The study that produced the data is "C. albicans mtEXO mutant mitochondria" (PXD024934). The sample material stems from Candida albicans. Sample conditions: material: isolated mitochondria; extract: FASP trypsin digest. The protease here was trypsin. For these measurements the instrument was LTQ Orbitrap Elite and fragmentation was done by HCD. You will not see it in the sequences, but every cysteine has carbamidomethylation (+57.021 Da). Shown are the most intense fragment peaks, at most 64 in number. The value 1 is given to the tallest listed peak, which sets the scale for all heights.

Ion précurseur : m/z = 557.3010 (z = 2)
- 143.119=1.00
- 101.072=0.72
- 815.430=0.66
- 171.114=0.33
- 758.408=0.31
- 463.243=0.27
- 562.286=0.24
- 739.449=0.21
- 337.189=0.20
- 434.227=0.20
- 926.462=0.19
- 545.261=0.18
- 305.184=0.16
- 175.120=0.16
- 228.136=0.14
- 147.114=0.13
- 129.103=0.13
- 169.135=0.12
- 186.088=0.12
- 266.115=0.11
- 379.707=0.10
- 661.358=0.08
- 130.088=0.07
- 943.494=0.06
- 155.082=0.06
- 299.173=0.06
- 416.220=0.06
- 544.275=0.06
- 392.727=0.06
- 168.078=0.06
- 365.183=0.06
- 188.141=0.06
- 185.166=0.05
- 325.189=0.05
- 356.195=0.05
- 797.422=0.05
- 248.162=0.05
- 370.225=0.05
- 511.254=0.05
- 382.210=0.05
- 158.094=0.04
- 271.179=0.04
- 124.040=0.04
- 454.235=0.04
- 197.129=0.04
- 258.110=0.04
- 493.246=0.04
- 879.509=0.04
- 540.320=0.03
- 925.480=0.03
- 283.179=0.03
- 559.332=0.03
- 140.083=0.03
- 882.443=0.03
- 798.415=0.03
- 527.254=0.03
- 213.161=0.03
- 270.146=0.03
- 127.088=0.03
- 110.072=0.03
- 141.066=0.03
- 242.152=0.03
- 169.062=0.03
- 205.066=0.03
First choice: GLQGPVQEGTK
Estimated confidence: confident, 99%
Other possibilities: none close
Modifications: none; Precursor error: +4.4 ppm; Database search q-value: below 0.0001; Stretches of unproven order: G1-L2
Annotated peaks: 143.119 a_2, 101.072 immonium Q, 815.430 y_8, 171.114 b_2, 758.408 y_7, 463.243 y_9-H2O 2+, 562.286 y_5, 434.227 y_4, 926.462 y_9-NH3, 545.261 y_5-NH3, 305.184 y_3, 228.136 int(VQ), 147.114 y_1, 129.103 y_1-H2O, 169.135 int(PV-CO), 186.088 int(QG), 379.707 y_7 2+, 661.358 y_6, 130.088 y_1-NH3, 943.494 y_9, 155.082 int(GP), 299.173 b_3, 416.220 y_4-H2O, 544.275 y_5-H2O, 325.189 int(PVQ), 356.195 b_4, 797.422 y_8-H2O, 248.162 y_2, 511.254 int(PVQEG), 382.210 int(QGPV), 158.094 int(QG-CO), 271.179 a_3, 454.235 int(PVQE), 197.129 int(PV), 258.110 int(QE), 925.480 y_9-H2O, 127.088 int(GP-CO), 242.152 int(LQ)